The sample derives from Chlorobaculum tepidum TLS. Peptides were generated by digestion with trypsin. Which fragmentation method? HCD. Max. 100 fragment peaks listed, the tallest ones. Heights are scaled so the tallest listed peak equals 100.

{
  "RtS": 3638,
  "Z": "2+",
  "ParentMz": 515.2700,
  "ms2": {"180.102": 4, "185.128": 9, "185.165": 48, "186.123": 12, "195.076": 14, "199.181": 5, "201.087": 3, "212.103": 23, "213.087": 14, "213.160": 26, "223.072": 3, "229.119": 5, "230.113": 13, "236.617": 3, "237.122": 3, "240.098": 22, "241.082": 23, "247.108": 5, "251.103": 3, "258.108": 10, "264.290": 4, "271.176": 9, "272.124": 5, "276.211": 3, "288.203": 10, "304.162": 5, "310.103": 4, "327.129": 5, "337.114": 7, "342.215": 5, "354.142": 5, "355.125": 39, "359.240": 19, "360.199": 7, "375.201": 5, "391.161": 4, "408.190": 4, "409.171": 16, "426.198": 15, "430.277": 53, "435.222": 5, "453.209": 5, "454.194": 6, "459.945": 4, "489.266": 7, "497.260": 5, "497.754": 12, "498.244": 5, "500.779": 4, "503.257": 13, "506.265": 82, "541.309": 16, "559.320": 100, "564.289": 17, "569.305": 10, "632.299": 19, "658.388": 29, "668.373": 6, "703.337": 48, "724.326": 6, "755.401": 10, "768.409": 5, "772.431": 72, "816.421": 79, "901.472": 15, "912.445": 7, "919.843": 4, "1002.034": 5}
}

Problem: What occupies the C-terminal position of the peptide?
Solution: It is arginine (R).

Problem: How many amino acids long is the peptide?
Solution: 9 residues long.

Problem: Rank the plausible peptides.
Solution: QENVEAALR
Assignment confidence: 99%

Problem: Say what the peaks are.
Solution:
  559.32 y5
  506.27 precursor-H2O^2+
  772.43 y7
  430.28 y4
  355.13 b3-NH3
  658.39 y6
  241.08 b2-NH3
  240.10 b2-H2O
  359.24 y3
  541.31 y5-H2O
  901.47 y8
  230.11 a2
  258.11 b2
  755.40 y7-NH3
  288.20 y2
  185.13 internal AL
  271.18 y2-NH3
  454.19 b4-NH3
  724.33 b7-H2O
  354.14 b3-H2O
  342.22 y3-NH3
  453.21 b4-H2O
  229.12 internal VE
  272.12 internal EAA
  201.09 internal EA

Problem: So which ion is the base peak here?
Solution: m/z: 559.320 | Ion: y5 | Description: the last 5 residues (EAALR), charge 1+

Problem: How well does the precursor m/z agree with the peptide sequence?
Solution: A theoretical m/z of 515.2698 puts the error at +0.4 ppm.